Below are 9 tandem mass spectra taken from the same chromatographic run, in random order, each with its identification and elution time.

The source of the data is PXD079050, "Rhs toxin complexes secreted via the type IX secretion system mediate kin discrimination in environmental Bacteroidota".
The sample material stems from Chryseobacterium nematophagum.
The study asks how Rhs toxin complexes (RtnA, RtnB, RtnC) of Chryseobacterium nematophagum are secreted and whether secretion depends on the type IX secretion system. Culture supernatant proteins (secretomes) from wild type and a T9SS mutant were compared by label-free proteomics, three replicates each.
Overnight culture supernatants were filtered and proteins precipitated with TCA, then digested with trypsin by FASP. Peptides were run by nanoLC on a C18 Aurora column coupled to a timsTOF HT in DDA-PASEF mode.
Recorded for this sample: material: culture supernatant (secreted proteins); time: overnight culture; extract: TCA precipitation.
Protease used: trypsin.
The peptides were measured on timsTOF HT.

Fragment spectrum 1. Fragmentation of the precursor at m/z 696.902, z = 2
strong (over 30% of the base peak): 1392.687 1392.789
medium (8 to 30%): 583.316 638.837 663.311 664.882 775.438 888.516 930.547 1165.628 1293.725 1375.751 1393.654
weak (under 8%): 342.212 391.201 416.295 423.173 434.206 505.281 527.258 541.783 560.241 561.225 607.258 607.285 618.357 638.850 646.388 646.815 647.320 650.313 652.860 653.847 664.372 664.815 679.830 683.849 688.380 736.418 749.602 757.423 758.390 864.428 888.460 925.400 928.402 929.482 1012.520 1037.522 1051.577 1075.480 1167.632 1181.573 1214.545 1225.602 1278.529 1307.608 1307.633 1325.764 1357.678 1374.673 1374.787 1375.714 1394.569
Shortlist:
  VKNYIETEIKR, 0.99
Marked peaks: 1392.789 -> prec; 1165.628 -> y_9; 888.516 -> y_7; 1293.725 -> y_10; 775.438 -> y_6; 583.316 -> y_9++; 688.380 -> prec-NH3++; 646.388 -> y_5; 1051.577 -> y_8; 618.357 -> b_5; 342.212 -> b_3; 505.281 -> b_4; 758.390 -> y_6-NH3; 416.295 -> y_3; 638.850 -> y_10-NH3++; 391.201 -> NYI internal; 757.423 -> y_6-H2O
RT: 24.3 min

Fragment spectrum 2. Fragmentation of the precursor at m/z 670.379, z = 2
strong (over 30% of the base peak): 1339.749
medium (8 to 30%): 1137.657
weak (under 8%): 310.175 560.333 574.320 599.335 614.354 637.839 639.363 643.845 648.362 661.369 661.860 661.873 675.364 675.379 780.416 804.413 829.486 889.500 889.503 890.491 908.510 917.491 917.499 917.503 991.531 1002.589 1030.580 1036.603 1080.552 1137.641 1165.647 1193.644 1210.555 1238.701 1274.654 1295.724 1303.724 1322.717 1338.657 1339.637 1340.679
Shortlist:
  TTTKKDEIIYK, 0.99
Marked peaks: 1339.749 -> prec; 1137.657 -> y_9; 1030.580 -> b_9; 908.510 -> y_7; 310.175 -> y_2; 1002.589 -> a_9; 1036.603 -> y_8; 780.416 -> y_6; 1193.644 -> b_10; 675.364 -> b_6; 1165.647 -> a_10; 661.873 -> prec-H2O++ M+1; 917.491 -> b_8; 804.413 -> b_7; 560.333 -> b_5; 1238.701 -> y_10; 661.369 -> prec-H2O++; 889.500 -> a_8; 648.362 -> y_5-NH3; 661.860 -> prec-NH3++; 890.491 -> y_7-H2O
RT: 18.3 min

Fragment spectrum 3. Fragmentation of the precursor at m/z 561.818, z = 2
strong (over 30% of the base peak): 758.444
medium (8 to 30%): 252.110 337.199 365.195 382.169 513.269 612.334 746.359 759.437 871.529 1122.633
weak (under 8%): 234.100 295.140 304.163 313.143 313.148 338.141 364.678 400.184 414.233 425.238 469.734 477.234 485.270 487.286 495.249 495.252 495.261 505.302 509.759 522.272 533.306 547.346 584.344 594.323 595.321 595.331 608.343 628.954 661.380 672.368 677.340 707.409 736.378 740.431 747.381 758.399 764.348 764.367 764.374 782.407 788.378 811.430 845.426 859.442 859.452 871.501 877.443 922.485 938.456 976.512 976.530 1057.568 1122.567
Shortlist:
  GGHIPNTSIVK, 0.99
Marked peaks: 758.444 -> y_7; 871.529 -> y_8; 1122.633 -> prec; 365.195 -> b_4; 252.110 -> b_3; 513.269 -> PNTSI internal; 612.334 -> PNTSIV internal; 337.199 -> a_4; 746.359 -> b_8-H2O; 547.346 -> y_5; 400.184 -> PNTS internal; 661.380 -> y_6; 877.443 -> b_9; 764.367 -> b_8; 859.442 -> b_9-H2O; 677.340 -> b_7; 740.431 -> y_7-H2O; 295.140 -> PNT-H2O internal; 313.148 -> PNT internal; 976.512 -> b_10; 736.378 -> a_8; 234.100 -> b_3-H2O; 533.306 -> y_10++
RT: 23.3 min

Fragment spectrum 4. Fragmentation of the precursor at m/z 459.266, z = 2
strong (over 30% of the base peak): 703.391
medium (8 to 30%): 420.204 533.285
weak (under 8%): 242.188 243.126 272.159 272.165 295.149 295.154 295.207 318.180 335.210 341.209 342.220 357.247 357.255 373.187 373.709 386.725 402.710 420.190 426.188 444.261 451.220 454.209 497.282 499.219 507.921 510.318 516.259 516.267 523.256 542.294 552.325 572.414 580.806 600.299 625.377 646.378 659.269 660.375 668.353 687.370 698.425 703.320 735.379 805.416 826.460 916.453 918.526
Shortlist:
  TIGIIGMGR, 0.99
Marked peaks: 703.391 -> y_7; 533.285 -> y_5; 420.204 -> y_4; 646.378 -> y_6; 272.159 -> b_3; 516.259 -> y_5-NH3
RT: 37.6 min

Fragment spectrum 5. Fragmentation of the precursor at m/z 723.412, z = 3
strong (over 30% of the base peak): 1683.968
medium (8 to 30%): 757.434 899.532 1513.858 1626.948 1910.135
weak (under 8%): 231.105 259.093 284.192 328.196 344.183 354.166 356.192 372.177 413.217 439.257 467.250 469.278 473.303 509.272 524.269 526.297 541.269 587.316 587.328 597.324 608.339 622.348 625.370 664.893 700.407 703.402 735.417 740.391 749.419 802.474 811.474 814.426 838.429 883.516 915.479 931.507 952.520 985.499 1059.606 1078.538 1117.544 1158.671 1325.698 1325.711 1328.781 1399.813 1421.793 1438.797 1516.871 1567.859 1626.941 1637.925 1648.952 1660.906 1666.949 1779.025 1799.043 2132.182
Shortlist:
  EELIGINAGIVKEVTENLVK, 0.99
Marked peaks: 1683.968 -> y_16; 1513.858 -> y_14; 1910.135 -> y_18; 757.434 -> y_14++; 372.177 -> b_3; 1059.606 -> y_9; 1158.671 -> y_10; 1626.941 -> y_15; 931.507 -> y_8; 354.166 -> b_3-H2O; 524.269 -> b_5-H2O; 259.093 -> b_2; 467.250 -> b_4-H2O; 1399.813 -> y_13; 664.893 -> y_12++; 356.192 -> GINA internal; 1779.025 -> y_17-H2O; 802.474 -> y_7; 703.402 -> y_6; 1666.949 -> y_16-NH3; 700.407 -> y_13++; 1328.781 -> y_12; 473.303 -> y_4; 344.183 -> a_3
RT: 60.1 min

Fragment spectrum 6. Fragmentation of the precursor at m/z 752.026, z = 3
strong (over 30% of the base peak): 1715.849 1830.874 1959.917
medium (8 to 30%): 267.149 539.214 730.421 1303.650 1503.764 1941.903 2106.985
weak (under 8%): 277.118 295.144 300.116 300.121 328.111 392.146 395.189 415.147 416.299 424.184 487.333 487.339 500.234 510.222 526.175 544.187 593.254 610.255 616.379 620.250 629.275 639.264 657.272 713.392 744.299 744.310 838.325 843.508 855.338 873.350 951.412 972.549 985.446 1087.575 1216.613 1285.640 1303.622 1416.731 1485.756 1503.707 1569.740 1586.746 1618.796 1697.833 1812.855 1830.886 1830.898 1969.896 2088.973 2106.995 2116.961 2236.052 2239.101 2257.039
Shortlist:
  FFEDPDSISEDEINEALRK, 0.99
Marked peaks: 1715.849 -> y_15; 1959.917 -> y_17; 1830.874 -> y_16; 2106.985 -> y_18; 267.149 -> a_2; 1303.650 -> y_11; 1941.903 -> y_17-H2O; 730.421 -> y_6; 1503.764 -> y_13; 539.214 -> b_4; 295.144 -> b_2; 1697.833 -> y_15-H2O; 1216.613 -> y_10; 1618.796 -> y_14; 1087.575 -> y_9; 392.146 -> FED internal; 972.549 -> y_8; 843.508 -> y_7; 424.184 -> b_3; 1812.855 -> y_16-H2O; 1416.731 -> y_12; 616.379 -> y_5; 2088.973 -> y_18-H2O; 838.325 -> b_7; 629.275 -> PDSISE internal; 500.234 -> PDSIS internal; 277.118 -> FE internal; 415.147 -> DPDS internal; 713.392 -> y_6-NH3; 487.333 -> y_4; 951.412 -> b_8; 416.299 -> y_3; 1285.640 -> y_11-H2O; 1485.756 -> y_13-H2O; 300.121 -> PDS internal
RT: 45.2 min

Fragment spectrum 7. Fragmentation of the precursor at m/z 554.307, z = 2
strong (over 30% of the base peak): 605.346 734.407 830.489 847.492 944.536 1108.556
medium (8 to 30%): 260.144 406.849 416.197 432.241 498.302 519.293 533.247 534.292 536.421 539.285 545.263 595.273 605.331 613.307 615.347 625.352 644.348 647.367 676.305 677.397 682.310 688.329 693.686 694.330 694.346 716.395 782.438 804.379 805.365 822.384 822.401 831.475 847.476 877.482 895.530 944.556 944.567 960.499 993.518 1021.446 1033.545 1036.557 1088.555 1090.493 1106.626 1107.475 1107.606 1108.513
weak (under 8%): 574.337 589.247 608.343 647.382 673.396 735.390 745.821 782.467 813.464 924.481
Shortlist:
  YPISLSQTAK, 0.99
Marked peaks: 734.407 -> y_7; 944.536 -> y_9; 847.492 -> y_8; 1107.606 -> prec; 534.292 -> y_5; 647.367 -> y_6; 716.395 -> y_7-H2O
RT: 30.4 min

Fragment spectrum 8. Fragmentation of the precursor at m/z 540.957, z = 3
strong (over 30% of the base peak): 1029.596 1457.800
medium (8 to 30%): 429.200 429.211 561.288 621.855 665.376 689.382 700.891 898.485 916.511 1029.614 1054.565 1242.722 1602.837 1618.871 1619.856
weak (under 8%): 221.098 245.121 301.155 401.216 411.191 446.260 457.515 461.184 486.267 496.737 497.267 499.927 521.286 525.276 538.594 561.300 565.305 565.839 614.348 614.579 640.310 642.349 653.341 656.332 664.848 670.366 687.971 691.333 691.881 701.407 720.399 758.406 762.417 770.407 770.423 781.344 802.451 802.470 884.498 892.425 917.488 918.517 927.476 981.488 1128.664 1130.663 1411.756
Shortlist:
  YGASNVINIKDEGLK, 0.99
Marked peaks: 1457.800 -> y_14; 1029.596 -> y_9; 700.891 -> y_13++; 916.511 -> y_8; 665.376 -> y_12++; 689.382 -> y_6; 561.288 -> y_5; 621.855 -> y_11++; 1128.664 -> y_10; 720.399 -> y_14-H2O++; 446.260 -> y_4; 691.881 -> y_13-H2O++; 802.470 -> y_7
RT: 33.0 min

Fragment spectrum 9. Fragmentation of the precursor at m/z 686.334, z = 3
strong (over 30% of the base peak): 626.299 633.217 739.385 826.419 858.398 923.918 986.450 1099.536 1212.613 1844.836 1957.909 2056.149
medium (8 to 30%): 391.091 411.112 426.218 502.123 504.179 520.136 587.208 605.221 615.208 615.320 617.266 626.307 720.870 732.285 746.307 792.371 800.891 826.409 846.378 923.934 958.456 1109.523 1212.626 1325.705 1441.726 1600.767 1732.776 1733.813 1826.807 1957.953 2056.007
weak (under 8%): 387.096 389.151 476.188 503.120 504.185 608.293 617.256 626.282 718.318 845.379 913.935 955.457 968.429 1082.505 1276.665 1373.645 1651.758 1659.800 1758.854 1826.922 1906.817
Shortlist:
  VIEDC[+57.0215]DIIIC[+57.0215]SLAEHNR, 0.99
Marked peaks: 1844.836 -> y_15; 986.450 -> y_8; 1099.536 -> y_9; 1212.613 -> y_10; 826.419 -> y_7; 858.398 -> y_14++; 1957.909 -> y_16; 626.299 -> y_5; 739.385 -> y_6; 1600.767 -> y_13; 520.136 -> EDC[+57.0215]D internal; 1826.807 -> y_15-H2O; 1325.705 -> y_11; 792.371 -> y_13-NH3++; 391.091 -> DC[+57.0215]D internal; 720.870 -> y_12++; 800.891 -> y_13++; 426.218 -> y_3; 732.285 -> b_6; 958.456 -> b_8; 504.179 -> DC[+57.0215]DI internal; 617.256 -> b_5; 845.379 -> b_7; 389.151 -> C[+57.0215]DI internal; 608.293 -> y_5-H2O; 1082.505 -> y_9-NH3; 968.429 -> y_8-H2O
RT: 44.0 min